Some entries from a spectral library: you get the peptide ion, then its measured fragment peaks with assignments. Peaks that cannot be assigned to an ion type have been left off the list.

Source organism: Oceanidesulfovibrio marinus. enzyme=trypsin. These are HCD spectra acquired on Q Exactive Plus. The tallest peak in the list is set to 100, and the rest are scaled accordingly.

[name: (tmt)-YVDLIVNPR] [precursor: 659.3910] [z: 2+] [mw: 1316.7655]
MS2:
112.087 [4.00] <immonium R-NH3>
175.119 [14.02] <y1>
230.170 [100.00] <whole tag>
255.145 [27.78] <y2-NH3>
272.171 [15.26] <y2>
365.238 [14.40] <a1>
369.188 [7.52] <y3-NH3>
393.232 [14.42] <b1>
492.302 [6.91] <b2>
607.329 [34.53] <b3>
711.450 [29.77] <y6>
720.411 [12.99] <b4>
826.479 [5.44] <y7>
833.495 [17.13] <b5>
925.550 [9.82] <y8>
932.566 [10.78] <b6>
1046.613 [7.89] <b7>
$$$$
Assignment confidence: 0.99

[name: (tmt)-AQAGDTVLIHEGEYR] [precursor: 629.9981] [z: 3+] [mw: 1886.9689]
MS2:
110.071 [80.39] <immonium H>
136.076 [9.60] <immonium Y>
158.092 [6.55] <y1-NH3>
175.119 [19.19] <y1>
201.123 [4.39] <int TV>
230.170 [18.18] <whole tag>
239.113 [4.62] <int HE-CO>
251.150 [10.25] <int IH>
267.108 [14.99] <int HE>
301.207 [4.57] <b1>
321.155 [6.52] <y2-NH3>
338.181 [63.14] <y2>
395.677 [81.43] <y6++>
429.264 [12.55] <b2>
452.218 [9.18] <y7++>
453.172 [8.94] <int HEGE>
467.223 [4.58] <y3>
493.278 [4.38] <int LIHE>
500.303 [15.86] <b3>
508.761 [9.03] <y8++>
524.245 [47.11] <y4>
557.324 [6.87] <b4>
608.823 [6.42] <y10++>
618.351 [8.63] <b10++>
635.275 [4.92] <y5-H2O>
653.289 [59.81] <y5>
672.349 [46.94] <b5>
682.872 [7.14] <b11++>
755.387 [21.54] <b6-H2O>
773.398 [71.77] <b6>
790.347 [100.00] <y6>
844.469 [7.46] <a7>
854.457 [7.91] <b7-H2O>
872.466 [69.78] <b7>
903.430 [50.70] <y7>
985.550 [49.79] <b8>
1016.516 [35.47] <y8>
1098.636 [21.63] <b9>
$$$$
Assignment confidence: 0.99

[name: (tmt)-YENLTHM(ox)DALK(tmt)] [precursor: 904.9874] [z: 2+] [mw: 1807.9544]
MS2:
230.170 [12.55] <whole tag>
365.238 [1.83] <a1>
376.275 [10.93] <y1>
393.232 [3.85] <b1>
489.359 [2.89] <y2>
522.275 [5.01] <b2>
560.396 [16.46] <y3>
608.322 [1.27] <a3>
636.317 [4.00] <b3>
675.424 [2.53] <y4>
721.407 [1.79] <a4>
749.402 [4.69] <b4>
758.460 [3.70] <y5-CH4SO>
804.444 [1.01] <y5-H2O>
832.439 [1.24] <b5-H2O>
850.450 [4.17] <b5>
872.985 [100.00] <precursor-CH4SO++>
895.520 [3.34] <y6-CH4SO>
895.981 [3.66] <precursor-H2O++>
896.473 [4.63] <precursor-NH3++>
959.514 [5.07] <y6>
987.508 [2.59] <b6>
996.567 [2.48] <y7-CH4SO>
1185.574 [4.09] <b8-CH4SO>
1223.688 [1.43] <y9-CH4SO>
1249.570 [2.37] <b8>
1433.682 [1.00] <b10>
$$$$
Assignment confidence: 0.99

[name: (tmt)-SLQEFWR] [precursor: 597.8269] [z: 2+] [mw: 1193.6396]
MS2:
112.087 [13.90] <immonium R-NH3>
120.081 [68.90] <immonium F>
158.092 [33.66] <y1-NH3>
159.091 [74.43] <immonium W>
175.119 [100.00] <y1>
230.170 [75.43] <whole tag>
289.206 [7.10] <a1>
317.201 [21.06] <b1>
344.170 [25.04] <y2-NH3>
430.284 [18.27] <b2>
508.266 [27.82] <y3>
558.343 [14.29] <b3>
588.825 [14.55] <precursor-H2O++>
589.315 [10.55] <precursor-NH3++>
687.387 [53.35] <b4>
765.363 [8.05] <y5>
806.461 [10.24] <a5>
834.455 [39.30] <b5>
1020.524 [8.85] <b6>
$$$$
Assignment confidence: 0.98

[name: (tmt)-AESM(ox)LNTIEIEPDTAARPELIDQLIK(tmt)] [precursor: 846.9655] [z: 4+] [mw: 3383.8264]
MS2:
230.170 [25.06] <whole tag>
344.181 [4.43] <int TIE>
376.275 [51.14] <y1>
489.359 [47.10] <y2>
499.271 [13.01] <b3-H2O>
602.442 [7.79] <y3>
664.316 [15.58] <b4>
730.502 [11.11] <y4>
777.400 [12.47] <b5>
849.011 [14.37] <y13++>
891.442 [9.96] <b6>
955.051 [69.89] <y15++>
955.552 [100.00] <y15++ 13C>
974.482 [13.11] <b7-H2O>
992.490 [13.80] <b7>
1011.065 [5.97] <y16-NH3++>
1019.574 [15.83] <y16++>
1076.115 [12.27] <y17++>
1076.615 [17.78] <y17++ 13C>
1105.577 [6.89] <b8>
1140.634 [11.18] <y18++>
1141.136 [25.80] <y18++ 13C>
1234.617 [9.63] <b9>
$$$$
Assignment confidence: 0.99